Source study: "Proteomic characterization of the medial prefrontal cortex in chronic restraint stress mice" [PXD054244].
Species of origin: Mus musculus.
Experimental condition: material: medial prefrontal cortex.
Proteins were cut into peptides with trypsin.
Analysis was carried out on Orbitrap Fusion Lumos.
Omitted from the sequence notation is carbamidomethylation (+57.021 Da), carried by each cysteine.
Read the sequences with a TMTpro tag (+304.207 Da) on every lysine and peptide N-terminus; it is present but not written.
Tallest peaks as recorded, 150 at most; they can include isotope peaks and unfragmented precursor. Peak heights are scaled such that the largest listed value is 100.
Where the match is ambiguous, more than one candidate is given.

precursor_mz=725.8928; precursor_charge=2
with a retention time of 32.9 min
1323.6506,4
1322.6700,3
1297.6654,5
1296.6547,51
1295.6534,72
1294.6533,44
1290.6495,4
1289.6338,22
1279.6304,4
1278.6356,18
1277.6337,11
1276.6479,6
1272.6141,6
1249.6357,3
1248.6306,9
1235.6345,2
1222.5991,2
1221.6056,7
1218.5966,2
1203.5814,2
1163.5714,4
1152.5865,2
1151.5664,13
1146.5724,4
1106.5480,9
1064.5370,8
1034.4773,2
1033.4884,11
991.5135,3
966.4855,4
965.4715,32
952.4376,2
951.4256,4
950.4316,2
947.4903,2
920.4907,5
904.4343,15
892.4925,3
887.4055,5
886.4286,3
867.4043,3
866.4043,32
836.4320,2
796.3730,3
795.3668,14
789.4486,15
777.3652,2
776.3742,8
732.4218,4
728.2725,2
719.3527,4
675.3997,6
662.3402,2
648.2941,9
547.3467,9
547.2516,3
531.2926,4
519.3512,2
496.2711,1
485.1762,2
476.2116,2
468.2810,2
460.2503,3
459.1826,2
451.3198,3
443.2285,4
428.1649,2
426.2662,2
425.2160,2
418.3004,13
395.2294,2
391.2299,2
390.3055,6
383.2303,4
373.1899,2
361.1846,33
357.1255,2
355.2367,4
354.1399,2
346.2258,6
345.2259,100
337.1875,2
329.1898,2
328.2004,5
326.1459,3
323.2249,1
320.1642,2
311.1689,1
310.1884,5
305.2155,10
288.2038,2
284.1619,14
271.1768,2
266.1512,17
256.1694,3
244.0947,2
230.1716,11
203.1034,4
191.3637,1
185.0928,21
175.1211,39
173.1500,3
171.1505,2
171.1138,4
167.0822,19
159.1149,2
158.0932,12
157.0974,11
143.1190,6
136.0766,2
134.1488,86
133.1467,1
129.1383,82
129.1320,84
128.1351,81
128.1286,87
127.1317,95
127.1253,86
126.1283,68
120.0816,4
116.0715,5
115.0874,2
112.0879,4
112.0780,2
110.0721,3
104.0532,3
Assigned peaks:
175.1211 → y1 +R
288.2038 → y2 +L
345.2259 → y3 +G
460.2503 → y4 +D
531.2926 → y5 +A
266.1512 → y5^2+
662.3402 → y6 +M
719.3527 → y7 +G
776.3742 → y8 +G
904.4343 → y9 +Q
1033.4884 → y10 +E
418.3004 → b1 +L
547.3467 → b2 +E
675.3997 → b3 +Q
732.4218 → b4 +G
789.4486 → b5 +G
920.4907 → b6 +M
991.5135 → b7 +A
1106.5480 → b8 +D
1163.5714 → b9 +G
1276.6479 → b10 +L
158.0932 → y1-NH3
271.1768 → y2-NH3
328.2004 → y3-NH3
443.2285 → y4-NH3
886.4286 → y9-H2O
887.4055 → y9-NH3
390.3055 → a1
519.3512 → a2
892.4925 → a6
244.0947 → internal-ADG
104.0532 → imm M
112.0879 → imm R-NH3
305.2155 → cleaved tag
126.1283 → reporter
127.1253 → reporter
127.1317 → reporter
128.1286 → reporter
128.1351 → reporter
129.1320 → reporter
129.1383 → reporter
133.1467 → reporter
134.1488 → reporter
346.2258 → y3 13C
Possible sequences:
  LEQGGMADGLR (strong, 90%)
Molecular formula: C54[13C]7H104N16[15N]2O20S | Intensity explained: 62% | Bond coverage: 10 of 10 | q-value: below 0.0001 | From protein: U4/U6.U5 tri-snRNP-associated protein 1 (Sart1, Q9Z315) | Position in protein: 351-361 | Species: Mus musculus | Precursor neutral mass: 1449.771 Da | Stretches of unproven order: none